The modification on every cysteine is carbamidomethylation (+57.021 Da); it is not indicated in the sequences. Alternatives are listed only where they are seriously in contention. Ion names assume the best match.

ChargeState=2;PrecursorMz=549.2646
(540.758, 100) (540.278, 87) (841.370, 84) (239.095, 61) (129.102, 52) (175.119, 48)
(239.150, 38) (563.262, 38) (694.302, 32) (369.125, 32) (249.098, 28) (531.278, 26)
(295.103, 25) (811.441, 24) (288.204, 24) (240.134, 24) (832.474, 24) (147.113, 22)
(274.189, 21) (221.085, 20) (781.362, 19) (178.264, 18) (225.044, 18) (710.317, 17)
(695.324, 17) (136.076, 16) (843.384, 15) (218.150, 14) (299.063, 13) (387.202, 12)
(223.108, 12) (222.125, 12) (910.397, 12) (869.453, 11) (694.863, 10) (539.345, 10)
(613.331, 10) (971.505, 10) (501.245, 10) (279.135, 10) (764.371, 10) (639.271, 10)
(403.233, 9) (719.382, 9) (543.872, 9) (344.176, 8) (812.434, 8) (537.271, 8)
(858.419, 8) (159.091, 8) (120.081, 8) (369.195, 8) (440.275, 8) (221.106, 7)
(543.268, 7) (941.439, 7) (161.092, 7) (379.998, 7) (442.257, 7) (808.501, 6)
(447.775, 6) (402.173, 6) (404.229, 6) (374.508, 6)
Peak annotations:
175.119  y1
274.189  y2
403.233  y3
563.262  y4
694.302  y5
841.370  y6
404.229  b3
239.150  b2-H2O
240.134  b2-NH3
387.202  b3-NH3
540.758  parent-NH3^2
120.081  Imm-F
Assignment: QKFMCEVR
Assignment confidence: 99%
PTMs: only the fixed ones | Chemical formula: C46H76N14O13S2 | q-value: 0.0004 | Source protein: ATP-dependent RNA helicase A (Dhx9, O70133) | Residues: 32-39 | Taxon: Mus musculus | Measured neutral mass: 1096.515 Da

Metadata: The sample is from Mus musculus. Experimental condition: material: testis; time: 4 weeks postnatal; extract: 80S ribosome (monosome) proteins. The digesting enzyme was trypsin. Tandem mass spectra were obtained on Orbitrap Fusion Lumos by means of HCD fragmentation.